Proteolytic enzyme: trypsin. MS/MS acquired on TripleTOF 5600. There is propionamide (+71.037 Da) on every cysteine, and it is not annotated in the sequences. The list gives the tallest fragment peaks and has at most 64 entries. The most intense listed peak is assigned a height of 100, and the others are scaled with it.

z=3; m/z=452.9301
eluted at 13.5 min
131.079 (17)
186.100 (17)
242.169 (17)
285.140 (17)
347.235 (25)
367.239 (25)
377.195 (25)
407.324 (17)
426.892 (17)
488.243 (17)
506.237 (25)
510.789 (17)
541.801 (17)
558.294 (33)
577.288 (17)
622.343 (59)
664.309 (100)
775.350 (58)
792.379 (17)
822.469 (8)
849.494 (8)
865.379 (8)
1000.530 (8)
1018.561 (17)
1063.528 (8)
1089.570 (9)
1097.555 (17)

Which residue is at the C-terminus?
K = lysine.

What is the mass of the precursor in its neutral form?
Evaluating 3 × (m/z − 1.00728) gives 1355.768 Da.

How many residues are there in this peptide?
12 residues in total.

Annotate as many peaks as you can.
347.24  b6^2+
377.20  y3
488.24  y4-H2O
506.24  y4
558.29  y10^2+
577.29  y5
622.34  y11^2+
664.31  y6
775.35  y7-NH3
792.38  y7
1000.53  y9-H2O
1018.56  y9
1097.56  y10-H2O

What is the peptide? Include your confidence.
IKPLLQSAETEK
Reliability: 0.99

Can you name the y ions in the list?
y3, y4, y5, y6, y7, y9, y10 and y11.